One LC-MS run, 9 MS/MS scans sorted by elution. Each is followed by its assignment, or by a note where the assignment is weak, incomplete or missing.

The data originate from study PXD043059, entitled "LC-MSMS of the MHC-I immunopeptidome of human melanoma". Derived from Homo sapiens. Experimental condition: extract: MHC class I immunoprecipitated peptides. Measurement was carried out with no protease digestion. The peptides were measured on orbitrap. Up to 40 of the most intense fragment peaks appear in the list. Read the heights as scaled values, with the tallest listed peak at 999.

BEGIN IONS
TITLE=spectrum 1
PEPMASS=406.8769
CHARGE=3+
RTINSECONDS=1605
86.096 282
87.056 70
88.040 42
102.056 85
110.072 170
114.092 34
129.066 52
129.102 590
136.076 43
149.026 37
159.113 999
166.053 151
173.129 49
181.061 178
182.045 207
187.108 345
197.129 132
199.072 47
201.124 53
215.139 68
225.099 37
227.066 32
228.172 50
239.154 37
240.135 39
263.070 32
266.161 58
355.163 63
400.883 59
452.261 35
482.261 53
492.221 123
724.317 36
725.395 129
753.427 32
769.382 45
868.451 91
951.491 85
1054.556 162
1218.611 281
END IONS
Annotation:
y1: 166.053
b2: 187.108
b7: 725.395
y1-CH4SO: 102.056
y2-NH3: 263.070
a2: 159.113
parent: 1218.611
internal SI-CO: 173.129
internal IT-H2O: 197.129
internal SI: 201.124
internal IT: 215.139
internal SH: 225.099
internal VK: 228.172
internal VKSH: 452.261
imm(L/I): 86.096
imm(N): 87.056
imm(H): 110.072
Possible identities:
- SVVKSHSITNM[+15.9949] (leaning)
Measured neutral mass: 1217.609 Da

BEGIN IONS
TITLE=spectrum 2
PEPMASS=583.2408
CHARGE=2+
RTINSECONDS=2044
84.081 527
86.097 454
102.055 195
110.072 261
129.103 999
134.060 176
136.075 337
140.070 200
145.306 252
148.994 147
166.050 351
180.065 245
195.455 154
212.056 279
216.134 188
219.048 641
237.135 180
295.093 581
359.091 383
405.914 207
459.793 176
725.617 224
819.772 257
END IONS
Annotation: -
Possible identities: no reliable match
Measured neutral mass: 1164.467 Da

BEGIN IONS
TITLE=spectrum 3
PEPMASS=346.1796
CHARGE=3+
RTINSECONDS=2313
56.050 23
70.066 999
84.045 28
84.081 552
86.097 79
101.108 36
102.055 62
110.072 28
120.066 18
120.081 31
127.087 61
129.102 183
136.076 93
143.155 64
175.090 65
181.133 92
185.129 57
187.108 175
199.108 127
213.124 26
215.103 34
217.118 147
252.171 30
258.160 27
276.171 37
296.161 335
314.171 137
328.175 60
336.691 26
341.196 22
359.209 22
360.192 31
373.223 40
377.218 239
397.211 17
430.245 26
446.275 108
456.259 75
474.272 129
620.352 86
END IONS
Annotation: -
Possible identities: unassigned
Measured neutral mass: 1035.517 Da

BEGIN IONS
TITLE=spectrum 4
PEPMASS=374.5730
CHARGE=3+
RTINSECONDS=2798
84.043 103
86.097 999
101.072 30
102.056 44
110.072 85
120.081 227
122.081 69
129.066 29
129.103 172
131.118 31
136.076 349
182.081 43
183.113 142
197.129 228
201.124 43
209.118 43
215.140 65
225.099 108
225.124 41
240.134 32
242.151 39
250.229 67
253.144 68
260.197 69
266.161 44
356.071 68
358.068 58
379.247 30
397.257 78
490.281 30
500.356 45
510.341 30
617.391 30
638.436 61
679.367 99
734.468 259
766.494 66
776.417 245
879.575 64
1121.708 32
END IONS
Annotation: -
Possible identities: no confident match
Measured neutral mass: 1120.697 Da

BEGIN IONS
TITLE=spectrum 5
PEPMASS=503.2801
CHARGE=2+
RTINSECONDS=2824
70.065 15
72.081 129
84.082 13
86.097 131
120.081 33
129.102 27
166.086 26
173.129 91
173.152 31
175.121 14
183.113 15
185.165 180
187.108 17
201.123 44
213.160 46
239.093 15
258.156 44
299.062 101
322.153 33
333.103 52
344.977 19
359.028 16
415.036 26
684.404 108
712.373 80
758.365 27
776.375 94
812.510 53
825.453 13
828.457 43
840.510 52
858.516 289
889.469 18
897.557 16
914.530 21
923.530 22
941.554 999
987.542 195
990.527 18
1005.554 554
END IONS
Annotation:
y2: 322.153
b2: 213.160
b6: 684.404
b7: 840.510
y2-CH4SO: 258.156
y6-NH3: 776.375
y7-NH3: 889.469
a2: 185.165
a7: 812.510
parent: 1005.554
imm(V): 72.081
imm(L/I): 86.097
Possible identities:
- VISRIDRM[+15.9949] (doubtful)
Measured neutral mass: 1004.546 Da

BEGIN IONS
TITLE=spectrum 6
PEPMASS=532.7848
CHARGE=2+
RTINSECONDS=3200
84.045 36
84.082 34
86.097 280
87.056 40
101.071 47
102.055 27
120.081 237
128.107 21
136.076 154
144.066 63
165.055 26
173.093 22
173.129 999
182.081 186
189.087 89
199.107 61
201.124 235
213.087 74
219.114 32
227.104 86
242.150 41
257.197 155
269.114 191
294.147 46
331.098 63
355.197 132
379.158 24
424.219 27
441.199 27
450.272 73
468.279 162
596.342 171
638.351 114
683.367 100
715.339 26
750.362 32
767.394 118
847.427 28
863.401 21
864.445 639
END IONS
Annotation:
y1: 182.081
y2: 269.114
y5: 638.351
y6: 767.394
y7: 864.445
b2: 201.124
y3-H2O: 379.158
y6-NH3: 750.362
y7-NH3: 847.427
a2: 173.129
internal PE-CO: 199.107
internal PE: 227.104
internal IQ: 242.150
internal PEK: 355.197
internal LPEK: 468.279
internal PEKIQ: 596.342
imm(E-H2O): 84.045
imm(K-NH3): 84.082
imm(L/I): 86.097
imm(Q): 101.071
imm(E): 102.055
imm(Y): 136.076
Possible identities:
- SLPEKIQSY (fairly confident)
Measured neutral mass: 1063.555 Da

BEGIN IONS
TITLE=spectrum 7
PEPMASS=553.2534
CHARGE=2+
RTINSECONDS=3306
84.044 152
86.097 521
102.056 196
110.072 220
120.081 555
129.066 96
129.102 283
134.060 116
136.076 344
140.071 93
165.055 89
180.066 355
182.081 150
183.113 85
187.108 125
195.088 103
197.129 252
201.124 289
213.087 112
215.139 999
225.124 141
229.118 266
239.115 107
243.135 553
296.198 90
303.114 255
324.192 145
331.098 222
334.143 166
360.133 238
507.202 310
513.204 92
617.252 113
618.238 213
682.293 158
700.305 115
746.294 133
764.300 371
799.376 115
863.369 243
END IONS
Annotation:
y2: 303.114
y3: 360.133
y4: 507.202
y6: 764.300
y7: 863.369
b2: 243.135
y2-CH4SO: 239.115
y5-NH3: 618.238
y6-CH4SO: 700.305
y6-H2O: 746.294
y7-CH4SO: 799.376
b2-H2O: 225.124
b3-H2O: 324.192
a1: 102.056
a2: 215.139
internal GH: 195.088
internal VE-CO: 201.124
internal VE: 229.118
imm(E-H2O): 84.044
imm(L/I): 86.097
imm(H): 110.072
imm(F): 120.081
Possible identities:
- ELVEQFGHM[+15.9949] (fairly confident)
Measured neutral mass: 1104.492 Da

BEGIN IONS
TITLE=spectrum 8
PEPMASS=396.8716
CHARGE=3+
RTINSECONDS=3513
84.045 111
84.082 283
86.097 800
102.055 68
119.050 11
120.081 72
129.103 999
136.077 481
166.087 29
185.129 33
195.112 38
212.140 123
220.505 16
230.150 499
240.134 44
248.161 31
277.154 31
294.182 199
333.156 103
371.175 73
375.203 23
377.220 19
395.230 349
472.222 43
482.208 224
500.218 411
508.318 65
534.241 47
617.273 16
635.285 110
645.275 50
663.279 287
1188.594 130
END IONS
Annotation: -
Possible identities: no peptide assigned
Measured neutral mass: 1187.593 Da

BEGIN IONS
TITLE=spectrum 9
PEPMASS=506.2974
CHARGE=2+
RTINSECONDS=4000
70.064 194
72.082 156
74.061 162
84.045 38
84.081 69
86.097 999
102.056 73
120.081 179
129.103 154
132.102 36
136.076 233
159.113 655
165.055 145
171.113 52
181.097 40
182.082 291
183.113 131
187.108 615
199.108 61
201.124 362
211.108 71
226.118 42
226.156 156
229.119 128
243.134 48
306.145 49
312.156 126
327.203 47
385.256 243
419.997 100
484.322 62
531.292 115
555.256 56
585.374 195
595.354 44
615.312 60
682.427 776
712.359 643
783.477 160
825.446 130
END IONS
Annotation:
y1: 132.102
y3: 385.256
y4: 484.322
y5: 585.374
y6: 682.427
y7: 783.477
b2: 229.119
b2-H2O: 211.108
b3-H2O: 312.156
a1: 102.056
a2: 201.124
internal TP-CO: 171.113
internal TP-H2O: 181.097
internal TP: 199.108
imm(P): 70.064
imm(V): 72.082
imm(T): 74.061
imm(E-H2O): 84.045
imm(L/I): 86.097
Possible identities:
- EVTPTVPRI (confident)
Measured neutral mass: 1010.580 Da